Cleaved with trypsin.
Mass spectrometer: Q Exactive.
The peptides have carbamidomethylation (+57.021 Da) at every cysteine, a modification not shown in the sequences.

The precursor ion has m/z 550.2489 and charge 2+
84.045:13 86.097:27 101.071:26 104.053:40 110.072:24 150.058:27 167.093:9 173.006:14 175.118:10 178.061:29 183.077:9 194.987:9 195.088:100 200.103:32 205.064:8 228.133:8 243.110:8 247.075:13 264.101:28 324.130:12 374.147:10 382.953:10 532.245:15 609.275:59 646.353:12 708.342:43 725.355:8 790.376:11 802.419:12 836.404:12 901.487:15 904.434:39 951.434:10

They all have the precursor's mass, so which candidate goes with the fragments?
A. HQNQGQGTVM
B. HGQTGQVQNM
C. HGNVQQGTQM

Final answer: B, HGQTGQVQNM.

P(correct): 0.99
Assigned peaks: 150.06 [y1] | 264.10 [y2] | 195.09 [b2] | 609.28 [b6] | 708.34 [b7] | 836.40 [b8] | 247.08 [y2-NH3] | 374.15 [y3-H2O] | 167.09 [a2] | 228.13 [internal QV] | 243.11 [internal QN] | 84.05 [Q-NH3 immonium] | 101.07 [Q immonium] | 104.05 [M immonium] | 110.07 [H immonium]